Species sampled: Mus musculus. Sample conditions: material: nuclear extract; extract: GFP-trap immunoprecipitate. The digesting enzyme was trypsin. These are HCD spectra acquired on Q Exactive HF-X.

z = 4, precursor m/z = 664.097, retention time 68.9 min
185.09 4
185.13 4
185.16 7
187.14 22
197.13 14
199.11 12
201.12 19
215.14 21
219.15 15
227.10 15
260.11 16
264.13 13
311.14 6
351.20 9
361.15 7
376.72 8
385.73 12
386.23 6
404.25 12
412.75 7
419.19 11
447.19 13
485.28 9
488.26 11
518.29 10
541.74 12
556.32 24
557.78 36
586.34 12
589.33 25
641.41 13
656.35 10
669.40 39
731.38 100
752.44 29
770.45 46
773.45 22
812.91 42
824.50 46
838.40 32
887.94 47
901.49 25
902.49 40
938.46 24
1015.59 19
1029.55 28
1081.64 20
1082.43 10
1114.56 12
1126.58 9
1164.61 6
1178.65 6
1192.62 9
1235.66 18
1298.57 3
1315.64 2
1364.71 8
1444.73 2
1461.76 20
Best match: TRQLGLTMQYPEGYLEALANKEK (high)
Calculated mass: 2652.3581 Da
Cleavages seen: 14 of 22
Species: Mus musculus
Order not shown by the fragments: T1-G5, Y14-L15, A17-L18, K21-K23
Explained peaks:
  185.13 int. AL
  187.14 int. LT-CO
  197.13 int. LT-H2O
  199.11 int. PE-CO
  215.14 int. LT
  227.10 int. PE
  260.11 int. MQ
  361.15 int. TMQ
  376.72 b7-H2O^2+
  385.73 b7^2+
  404.25 y3
  447.19 int. YPEG
  518.29 y4
  556.32 b5
  589.33 y5
  641.41 a6
  669.40 b6
  731.38 y13^2+
  752.44 b7-H2O
  770.45 b7
  773.45 y7
  812.91 y14^2+
  901.49 b8
  902.49 y8
  1029.55 b9
  1164.61 a10
  1178.65 y10
  1192.62 b10
  1235.66 y11
  1364.71 y12
  1444.73 y13-NH3
  1461.76 y13